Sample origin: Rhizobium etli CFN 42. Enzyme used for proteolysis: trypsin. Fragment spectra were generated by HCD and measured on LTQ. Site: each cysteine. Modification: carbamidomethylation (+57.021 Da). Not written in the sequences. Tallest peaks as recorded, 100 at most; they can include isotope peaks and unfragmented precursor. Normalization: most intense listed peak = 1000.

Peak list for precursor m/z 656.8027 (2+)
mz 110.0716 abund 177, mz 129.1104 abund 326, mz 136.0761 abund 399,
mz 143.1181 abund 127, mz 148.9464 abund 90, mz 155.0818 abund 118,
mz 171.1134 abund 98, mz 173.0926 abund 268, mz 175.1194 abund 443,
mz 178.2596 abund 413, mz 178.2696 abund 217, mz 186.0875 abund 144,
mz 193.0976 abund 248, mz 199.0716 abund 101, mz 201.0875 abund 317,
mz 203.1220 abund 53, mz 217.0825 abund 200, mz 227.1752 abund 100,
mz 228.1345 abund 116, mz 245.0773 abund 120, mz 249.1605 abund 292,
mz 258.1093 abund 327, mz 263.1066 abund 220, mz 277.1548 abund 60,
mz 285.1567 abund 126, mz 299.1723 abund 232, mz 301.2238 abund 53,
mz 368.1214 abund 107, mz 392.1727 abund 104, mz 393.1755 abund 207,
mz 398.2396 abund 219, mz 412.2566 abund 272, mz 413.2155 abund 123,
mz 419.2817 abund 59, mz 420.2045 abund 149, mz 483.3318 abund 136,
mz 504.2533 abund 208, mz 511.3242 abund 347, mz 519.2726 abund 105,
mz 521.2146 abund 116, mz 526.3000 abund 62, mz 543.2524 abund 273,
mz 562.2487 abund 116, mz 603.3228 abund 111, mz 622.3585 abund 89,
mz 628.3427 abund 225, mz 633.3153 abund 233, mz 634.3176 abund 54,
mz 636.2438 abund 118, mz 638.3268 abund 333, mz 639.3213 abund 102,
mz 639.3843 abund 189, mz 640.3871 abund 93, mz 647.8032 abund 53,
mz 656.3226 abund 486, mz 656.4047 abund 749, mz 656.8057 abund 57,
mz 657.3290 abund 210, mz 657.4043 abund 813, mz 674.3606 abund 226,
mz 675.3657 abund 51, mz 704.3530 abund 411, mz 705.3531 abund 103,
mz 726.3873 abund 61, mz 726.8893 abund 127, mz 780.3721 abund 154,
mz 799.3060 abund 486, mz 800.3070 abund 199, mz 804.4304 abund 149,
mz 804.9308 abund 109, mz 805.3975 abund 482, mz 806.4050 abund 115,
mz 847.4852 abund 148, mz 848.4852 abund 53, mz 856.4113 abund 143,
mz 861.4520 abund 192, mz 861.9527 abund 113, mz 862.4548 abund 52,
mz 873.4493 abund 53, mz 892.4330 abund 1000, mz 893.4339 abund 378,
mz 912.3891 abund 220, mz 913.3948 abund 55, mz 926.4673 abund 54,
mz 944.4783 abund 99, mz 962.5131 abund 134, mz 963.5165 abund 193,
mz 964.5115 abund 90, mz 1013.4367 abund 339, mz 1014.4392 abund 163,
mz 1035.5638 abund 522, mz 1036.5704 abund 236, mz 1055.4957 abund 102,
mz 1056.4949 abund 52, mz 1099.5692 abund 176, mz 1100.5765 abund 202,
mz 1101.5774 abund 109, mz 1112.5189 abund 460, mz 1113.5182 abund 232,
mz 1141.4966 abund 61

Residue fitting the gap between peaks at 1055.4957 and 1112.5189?
That is a gap of 57.0232, so it matches glycine (G) (residue mass 57.0215).

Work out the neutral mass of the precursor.
1311.591 Da; that is (m/z − 1.00728) times 2.

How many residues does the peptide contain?
12 residues in total.

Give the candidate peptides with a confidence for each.
1. AEGYSTANVNMR - 0.99

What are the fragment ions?
175.1194 is y1, 420.2045 is y3, 519.2726 is y4, 633.3153 is y5, 704.3530 is y6, 805.3975 is y7, 892.4330 is y8, 1055.4957 is y9, 1112.5189 is y10, 201.0875 is b2, 258.1093 is b3, 173.0926 is a2, 647.8032 is parent-H2O++, 656.8057 is parent++, 285.1567 is int. ANV, 136.0761 is imm Y, 634.3176 is y5 iso1, 705.3531 is y6 iso1, 806.4050 is y7 iso1, 893.4339 is y8 iso1, 1056.4949 is y9 iso1, 1113.5182 is y10 iso1